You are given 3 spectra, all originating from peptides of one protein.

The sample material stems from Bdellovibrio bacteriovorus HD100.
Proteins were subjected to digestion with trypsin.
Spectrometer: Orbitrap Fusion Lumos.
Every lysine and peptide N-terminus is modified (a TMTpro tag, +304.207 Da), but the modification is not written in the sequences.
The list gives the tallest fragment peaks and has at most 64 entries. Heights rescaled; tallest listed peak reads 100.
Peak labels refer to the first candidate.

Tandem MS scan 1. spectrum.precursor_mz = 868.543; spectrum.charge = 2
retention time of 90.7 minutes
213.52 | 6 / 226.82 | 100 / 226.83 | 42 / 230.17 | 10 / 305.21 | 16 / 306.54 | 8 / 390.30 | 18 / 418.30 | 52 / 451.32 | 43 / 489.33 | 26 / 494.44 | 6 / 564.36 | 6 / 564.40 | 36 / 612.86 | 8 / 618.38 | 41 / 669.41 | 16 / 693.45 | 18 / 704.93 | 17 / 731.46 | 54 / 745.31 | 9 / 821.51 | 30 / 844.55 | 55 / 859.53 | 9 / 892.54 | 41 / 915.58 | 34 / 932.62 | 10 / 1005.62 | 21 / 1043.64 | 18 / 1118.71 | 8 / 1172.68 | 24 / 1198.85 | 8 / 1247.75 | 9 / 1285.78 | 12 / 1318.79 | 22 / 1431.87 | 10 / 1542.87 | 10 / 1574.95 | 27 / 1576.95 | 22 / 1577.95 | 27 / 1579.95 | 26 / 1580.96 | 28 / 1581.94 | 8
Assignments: y1 (451.32), y2 (564.40), y3 (693.45), y4 (821.51), y5 (892.54), y6 (1005.62), y7 (1118.71), y8 (1247.75), y9 (1318.79), b1 (418.30), b2 (489.33), b3 (618.38), b4 (731.46), b5 (844.55), b6 (915.58), b7 (1043.64), b8 (1172.68), b9 (1285.78), a1 (390.30), precursor-18^2+ (859.53), whole tag (305.21)
Match: LAELLAQELK
Reliability: 0.99
Other contenders: nothing close

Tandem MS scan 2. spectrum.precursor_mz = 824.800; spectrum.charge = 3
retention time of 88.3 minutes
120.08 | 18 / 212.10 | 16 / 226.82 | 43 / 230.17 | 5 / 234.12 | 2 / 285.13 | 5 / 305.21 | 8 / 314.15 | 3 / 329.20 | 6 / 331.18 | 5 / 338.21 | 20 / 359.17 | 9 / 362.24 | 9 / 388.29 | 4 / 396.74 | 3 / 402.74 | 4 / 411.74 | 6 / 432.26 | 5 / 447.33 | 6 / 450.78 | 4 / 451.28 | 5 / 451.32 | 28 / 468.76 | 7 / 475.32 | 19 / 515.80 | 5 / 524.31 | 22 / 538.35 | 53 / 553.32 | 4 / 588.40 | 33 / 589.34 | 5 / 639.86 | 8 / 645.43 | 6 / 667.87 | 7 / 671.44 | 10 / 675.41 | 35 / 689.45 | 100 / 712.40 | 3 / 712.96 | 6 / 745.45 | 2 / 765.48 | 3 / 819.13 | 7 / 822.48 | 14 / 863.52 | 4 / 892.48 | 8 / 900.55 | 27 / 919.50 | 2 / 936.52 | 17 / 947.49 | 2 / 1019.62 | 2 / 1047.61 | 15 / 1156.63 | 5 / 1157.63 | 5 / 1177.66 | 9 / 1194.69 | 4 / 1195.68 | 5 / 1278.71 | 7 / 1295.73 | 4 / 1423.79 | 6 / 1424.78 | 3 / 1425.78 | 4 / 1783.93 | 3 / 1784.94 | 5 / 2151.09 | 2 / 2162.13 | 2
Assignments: y1 (451.32), y2 (538.35), y3 (675.41), y3^2+ (338.21), y4 (822.48), y4^2+ (411.74), y5 (936.52), y5^2+ (468.76), y8 (1177.66), y8^2+ (589.34), y9 (1278.71), y9^2+ (639.86), y10 (1425.78), y13 (1783.93), y13^2+ (892.48), b1 (362.24), b2 (475.32), b3 (588.40), b4 (689.45), b6 (900.55), b7 (1047.61), b8 (1194.69), b9 (1295.73), b11 (1423.79), y3-18^2+ (329.20), y4-18^2+ (402.74), y5-17 (919.50), b4-18 (671.44), a2 (447.33), a7 (1019.62), precursor-17^3+ (819.13), internal PN (212.10), internal FH (285.13), internal PNF (359.17), immonium F (120.08), whole tag (305.21), b8 isotope (1195.68), y13 isotope (1784.94)
Match: GILTPNFFTGALNFHSK
Reliability: 0.99
Other contenders: nothing close

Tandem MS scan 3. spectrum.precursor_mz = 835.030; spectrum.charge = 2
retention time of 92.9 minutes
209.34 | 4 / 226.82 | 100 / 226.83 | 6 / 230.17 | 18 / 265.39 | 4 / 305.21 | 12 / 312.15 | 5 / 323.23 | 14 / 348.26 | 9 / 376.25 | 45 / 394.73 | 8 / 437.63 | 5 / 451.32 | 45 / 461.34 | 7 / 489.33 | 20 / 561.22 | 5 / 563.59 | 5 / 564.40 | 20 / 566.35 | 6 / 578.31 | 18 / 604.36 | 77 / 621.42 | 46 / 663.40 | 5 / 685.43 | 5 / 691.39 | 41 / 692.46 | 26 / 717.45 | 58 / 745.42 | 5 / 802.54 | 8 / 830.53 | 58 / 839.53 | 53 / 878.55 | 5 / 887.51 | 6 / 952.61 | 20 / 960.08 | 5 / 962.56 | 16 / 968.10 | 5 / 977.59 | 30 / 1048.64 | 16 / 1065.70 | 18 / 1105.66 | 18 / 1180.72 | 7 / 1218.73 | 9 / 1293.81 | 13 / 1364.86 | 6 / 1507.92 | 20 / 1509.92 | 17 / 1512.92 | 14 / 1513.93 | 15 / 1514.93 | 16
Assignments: y1 (451.32), y2 (564.40), y3 (621.42), y4 (692.46), y5 (839.53), y6 (952.61), y7 (1065.70), y8 (1180.72), y9 (1293.81), b1 (376.25), b2 (489.33), b3 (604.36), b4 (717.45), b5 (830.53), b6 (977.59), b7 (1048.64), b8 (1105.66), b9 (1218.73), a1 (348.26), a2 (461.34), a5 (802.54), whole tag (305.21)
Match: AIDLIFAGLK
Reliability: 0.99
Other contenders: nothing close

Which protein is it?
Peptidase T (pepT, Q6MJ83).

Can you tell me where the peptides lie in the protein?
LAELLAQELK (44-53), AIDLIFAGLK (340-349), GILTPNFFTGALNFHSK (373-389).

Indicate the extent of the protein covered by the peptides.
Together they cover 37 out of 414 residues (9%).